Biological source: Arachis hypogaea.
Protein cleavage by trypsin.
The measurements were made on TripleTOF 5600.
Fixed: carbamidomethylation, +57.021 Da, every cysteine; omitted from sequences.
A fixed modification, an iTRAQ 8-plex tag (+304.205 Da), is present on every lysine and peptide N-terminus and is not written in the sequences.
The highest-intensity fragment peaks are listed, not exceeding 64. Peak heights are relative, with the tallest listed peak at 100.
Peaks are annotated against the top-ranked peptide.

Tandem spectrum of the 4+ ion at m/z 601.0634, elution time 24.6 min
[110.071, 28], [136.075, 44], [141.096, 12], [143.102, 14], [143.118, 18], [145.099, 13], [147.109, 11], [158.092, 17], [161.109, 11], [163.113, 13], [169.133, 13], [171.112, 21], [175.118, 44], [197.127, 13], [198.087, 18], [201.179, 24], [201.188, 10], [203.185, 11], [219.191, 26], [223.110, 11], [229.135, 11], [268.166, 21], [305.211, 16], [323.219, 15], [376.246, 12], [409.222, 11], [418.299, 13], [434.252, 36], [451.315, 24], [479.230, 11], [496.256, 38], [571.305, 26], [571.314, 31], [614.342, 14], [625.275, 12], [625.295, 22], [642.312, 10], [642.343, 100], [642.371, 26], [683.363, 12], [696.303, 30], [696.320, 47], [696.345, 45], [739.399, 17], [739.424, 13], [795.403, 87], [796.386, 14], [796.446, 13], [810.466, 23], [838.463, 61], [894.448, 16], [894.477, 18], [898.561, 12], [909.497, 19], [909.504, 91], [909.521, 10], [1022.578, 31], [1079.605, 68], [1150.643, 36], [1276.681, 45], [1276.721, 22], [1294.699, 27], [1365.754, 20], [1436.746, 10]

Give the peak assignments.
175.118,y1 +R
409.222,y3 +YA
496.256,y4 +S
625.295,y5 +E
696.320,y6 +A
795.403,y7 +V
894.477,y8 +V
434.252,b1 +E
571.314,b2 +H
642.343,b3 +A
739.399,b4 +P
838.463,b5 +V
909.504,b6 +A
1022.578,b7 +L
1079.605,b8 +G
1150.643,b9 +A
1294.699,b11 +SG
1365.754,b12 +A
683.363,b12^2
1436.746,b13 +A
158.092,y1-NH3
479.230,y4-NH3
1276.681,b11-H2O
614.342,a3
143.118,VA-CO internal
169.133,PV-CO internal
171.112,VA internal
197.127,PV internal
268.166,APV internal
110.071,imm H
136.075,imm Y
305.211,whole tag

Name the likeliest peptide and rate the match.
EHAPVALGASGAAAVVAESYAR (confident, 99%)